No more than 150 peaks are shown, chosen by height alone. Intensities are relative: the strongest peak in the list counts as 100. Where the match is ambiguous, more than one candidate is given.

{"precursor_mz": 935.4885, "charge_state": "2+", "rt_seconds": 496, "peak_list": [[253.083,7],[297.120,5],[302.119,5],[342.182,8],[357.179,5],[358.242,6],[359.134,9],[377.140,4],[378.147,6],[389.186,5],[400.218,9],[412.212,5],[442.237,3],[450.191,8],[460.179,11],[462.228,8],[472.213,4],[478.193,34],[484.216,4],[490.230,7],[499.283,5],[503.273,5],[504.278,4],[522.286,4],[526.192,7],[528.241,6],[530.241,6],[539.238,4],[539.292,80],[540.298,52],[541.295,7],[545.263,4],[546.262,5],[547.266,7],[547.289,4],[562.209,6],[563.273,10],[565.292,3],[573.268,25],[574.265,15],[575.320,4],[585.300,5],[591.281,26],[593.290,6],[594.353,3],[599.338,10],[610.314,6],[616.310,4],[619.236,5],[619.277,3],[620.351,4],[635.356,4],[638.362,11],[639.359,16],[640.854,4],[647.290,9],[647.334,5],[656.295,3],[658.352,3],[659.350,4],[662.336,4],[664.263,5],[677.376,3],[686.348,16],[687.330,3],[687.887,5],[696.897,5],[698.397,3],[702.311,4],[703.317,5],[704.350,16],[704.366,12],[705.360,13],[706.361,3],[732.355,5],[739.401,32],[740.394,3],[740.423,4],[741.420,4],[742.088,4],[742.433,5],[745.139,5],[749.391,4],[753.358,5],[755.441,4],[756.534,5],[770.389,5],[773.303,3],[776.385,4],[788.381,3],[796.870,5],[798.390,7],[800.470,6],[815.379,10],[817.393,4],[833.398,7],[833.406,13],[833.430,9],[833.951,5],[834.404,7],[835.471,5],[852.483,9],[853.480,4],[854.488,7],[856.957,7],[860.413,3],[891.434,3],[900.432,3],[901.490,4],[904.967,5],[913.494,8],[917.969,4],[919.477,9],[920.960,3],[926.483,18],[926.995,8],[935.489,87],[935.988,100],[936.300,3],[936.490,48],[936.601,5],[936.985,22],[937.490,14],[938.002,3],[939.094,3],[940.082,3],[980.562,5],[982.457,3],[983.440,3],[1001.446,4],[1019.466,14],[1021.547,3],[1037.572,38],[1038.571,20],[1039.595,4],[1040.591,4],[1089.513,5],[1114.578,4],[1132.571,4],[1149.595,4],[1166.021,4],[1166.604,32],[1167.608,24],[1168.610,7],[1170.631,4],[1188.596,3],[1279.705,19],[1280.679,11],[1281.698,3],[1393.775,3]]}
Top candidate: GTW[+31.9898]TLLEGQLTVPSHAK
P(correct): 85%
Other possibilities: something else (15%)
Calculated monoisotopic mass: 1868.9632 Da; Mass error: -0.4 ppm; Source protein: Beta-xylanase (Cthe_1838, A3DGI0); Protein's organism: Acetivibrio thermocellus; Precursor neutral mass: 1868.962 Da
Assignments: 359.13 (b3-H2O), 377.14 (b3), 400.22 (internal GQLT), 442.24 (y4), 460.18 (b4-H2O), 478.19 (b4), 539.29 (y5), 540.30 (y5 13C), 573.27 (b5-H2O), 591.28 (b5), 620.35 (y6-H2O), 638.36 (y6), 686.35 (b6-H2O), 687.89 (y13-H2O^2), 696.90 (y13^2), 704.37 (b6), 739.40 (y7), 815.38 (b7-H2O), 833.41 (b7), 834.40 (b7 13C), 835.47 (y8-NH3), 852.48 (y8), 853.48 (y8 13C), 926.48 (p-H2O^2), 935.49 (p^2), 935.99 (p^2 13C), 936.49 (p^2 13C2), 936.99 (p^2 13C3), 980.56 (y9), 1001.45 (b9-NH3), 1037.57 (y10), 1038.57 (y10 13C), 1149.60 (y11-NH3), 1166.60 (y11), 1167.61 (y11 13C), 1168.61 (y11 13C2), 1279.71 (y12)

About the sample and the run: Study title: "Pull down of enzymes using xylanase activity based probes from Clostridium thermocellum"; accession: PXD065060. The sample was prepared from Acetivibrio thermocellus DSM 2360. Recorded for this sample: strain: DSM 2360; material: secretome; medium: MTC medium with cellobiose. The digest was prepared with trypsin. Which instrument? timsTOF HT.